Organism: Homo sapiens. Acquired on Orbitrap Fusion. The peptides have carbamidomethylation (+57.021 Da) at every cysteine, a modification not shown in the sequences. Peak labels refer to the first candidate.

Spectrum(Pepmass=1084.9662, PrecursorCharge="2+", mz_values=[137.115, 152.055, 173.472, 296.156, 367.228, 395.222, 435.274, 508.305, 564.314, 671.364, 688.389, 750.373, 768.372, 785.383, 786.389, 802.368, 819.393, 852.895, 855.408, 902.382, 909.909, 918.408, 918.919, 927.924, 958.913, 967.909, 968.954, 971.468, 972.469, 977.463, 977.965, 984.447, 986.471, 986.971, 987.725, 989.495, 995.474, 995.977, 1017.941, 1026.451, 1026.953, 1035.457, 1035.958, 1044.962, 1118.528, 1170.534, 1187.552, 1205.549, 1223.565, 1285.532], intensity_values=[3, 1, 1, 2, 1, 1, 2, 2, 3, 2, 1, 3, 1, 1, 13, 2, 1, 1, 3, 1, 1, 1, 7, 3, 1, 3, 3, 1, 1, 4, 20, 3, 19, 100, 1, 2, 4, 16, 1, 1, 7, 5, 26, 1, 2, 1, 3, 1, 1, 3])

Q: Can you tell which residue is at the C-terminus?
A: Lysine, K.

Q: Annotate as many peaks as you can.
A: 1035.958 p-H3PO4++, 786.389 b6, 750.373 y7, 564.314 y5, 137.115 y1-H2O, 1285.532 y12-H3PO4, 855.408 b7-H3PO4, 984.447 b8-H3PO4, 989.495 y10-H3PO4, 296.156 b2, 671.364 b5, 435.274 y4, 508.305 b4, 395.222 b3, 367.228 a3, 819.393 y8-H3PO4, 958.913 b17-H3PO4++

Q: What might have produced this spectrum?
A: R(+10.01)EVLYDS(+79.97)EGLS(+79.97)GEER(+10.01)GGK(+8.01)
Chance of being right: 99%

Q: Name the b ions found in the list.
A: b2, b3, b4, b5 and b6.

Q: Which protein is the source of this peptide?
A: Splicing factor, arginine/serine-rich 19 (SCAF1, Q9H7N4), residues 728 to 745.

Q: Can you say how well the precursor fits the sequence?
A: Calc. m/z 1084.9664, error -0.2 ppm.